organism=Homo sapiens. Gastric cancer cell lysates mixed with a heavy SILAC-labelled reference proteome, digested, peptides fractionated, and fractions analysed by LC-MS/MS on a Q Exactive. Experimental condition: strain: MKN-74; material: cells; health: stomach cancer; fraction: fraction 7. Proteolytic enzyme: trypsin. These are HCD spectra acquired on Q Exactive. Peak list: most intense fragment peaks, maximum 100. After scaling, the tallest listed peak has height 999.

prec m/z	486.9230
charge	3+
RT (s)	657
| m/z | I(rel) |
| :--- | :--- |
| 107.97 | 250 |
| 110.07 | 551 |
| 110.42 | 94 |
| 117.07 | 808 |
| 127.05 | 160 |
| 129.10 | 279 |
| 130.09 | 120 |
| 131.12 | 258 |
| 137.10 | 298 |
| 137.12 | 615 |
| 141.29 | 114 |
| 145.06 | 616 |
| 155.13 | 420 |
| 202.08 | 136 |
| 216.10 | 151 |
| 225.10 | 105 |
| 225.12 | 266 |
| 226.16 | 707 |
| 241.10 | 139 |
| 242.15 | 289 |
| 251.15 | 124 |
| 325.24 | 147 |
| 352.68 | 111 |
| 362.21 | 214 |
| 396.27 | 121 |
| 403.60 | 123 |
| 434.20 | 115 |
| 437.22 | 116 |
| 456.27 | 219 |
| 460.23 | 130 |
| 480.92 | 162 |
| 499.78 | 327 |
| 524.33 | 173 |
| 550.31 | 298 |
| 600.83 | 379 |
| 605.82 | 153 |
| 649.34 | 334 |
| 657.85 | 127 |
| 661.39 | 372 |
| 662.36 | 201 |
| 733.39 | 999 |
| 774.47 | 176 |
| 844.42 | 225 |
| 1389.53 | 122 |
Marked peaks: 155.13 (y_1+), 226.16 (y_2+), 325.24 (y_3+), 396.27 (y_4+), 524.33 (y_5+), 661.39 (y_6+), 774.47 (y_7+), 456.27 (y_8++), 499.78 (y_9++), 550.31 (y_10++), 600.83 (y_11++), 657.85 (y_12++), 145.06 (b_2+), 137.12 (y_1-H2O+), 649.34 (y_12-NH3++), 127.05 (b_2-H2O+), 241.10 (b_3-H2O+), 117.07 (a_2+), 480.92 (parent-H2O+++), 202.08 (int SN), 216.10 (int NT), 225.10 (int SH), 242.15 (int AVA), 251.15 (int HL), 110.07 (Imm-H)
What it could be:
1) GSNTTSHLHQAVAK(+8) - 0.99
Modifications: a heavy SILAC label on K14
Calculated mass: 1457.7466 Da
Mass error: +0.4 ppm
Protein's organism: Homo sapiens
Precursor neutral mass: 1457.747 Da